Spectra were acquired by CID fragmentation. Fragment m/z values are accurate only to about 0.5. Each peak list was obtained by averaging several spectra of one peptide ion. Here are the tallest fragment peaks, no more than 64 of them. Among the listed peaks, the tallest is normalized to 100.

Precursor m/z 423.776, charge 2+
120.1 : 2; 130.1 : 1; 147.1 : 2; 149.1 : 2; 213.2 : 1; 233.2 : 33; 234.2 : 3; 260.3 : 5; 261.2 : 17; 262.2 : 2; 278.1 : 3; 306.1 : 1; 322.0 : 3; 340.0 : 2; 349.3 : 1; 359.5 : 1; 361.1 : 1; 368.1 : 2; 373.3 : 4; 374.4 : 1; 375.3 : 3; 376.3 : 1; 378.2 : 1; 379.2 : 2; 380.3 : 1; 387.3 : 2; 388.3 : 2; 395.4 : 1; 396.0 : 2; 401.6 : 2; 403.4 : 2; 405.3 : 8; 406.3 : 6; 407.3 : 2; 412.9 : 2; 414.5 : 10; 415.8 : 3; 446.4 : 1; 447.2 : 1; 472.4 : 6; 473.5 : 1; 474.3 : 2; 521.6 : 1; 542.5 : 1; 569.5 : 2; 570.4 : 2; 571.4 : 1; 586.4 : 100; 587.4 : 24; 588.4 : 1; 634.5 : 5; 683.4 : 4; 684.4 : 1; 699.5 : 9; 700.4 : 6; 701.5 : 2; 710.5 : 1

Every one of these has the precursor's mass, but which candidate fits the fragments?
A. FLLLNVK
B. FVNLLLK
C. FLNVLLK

The answer is FLNVLLK, option C. Matched b and y ion counts: 7 for A, 8 for B and 10 for C.

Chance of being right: 0.99
Identified fragments:
m/z 147.1: y1
m/z 233.2: a2
m/z 260.3: y2
m/z 261.2: b2
m/z 373.3: y3
m/z 374.4: y3 M+1
m/z 375.3: b3
m/z 414.5: prec-H2O^2
m/z 472.4: y4
m/z 473.5: y4 M+1
m/z 474.3: b4
m/z 570.4: b5-NH3
m/z 571.4: b5-NH3 M+1
m/z 586.4: y5
m/z 587.4: b5
m/z 588.4: b5 M+1
m/z 683.4: b6-NH3
m/z 684.4: b6-NH3 M+1
m/z 699.5: y6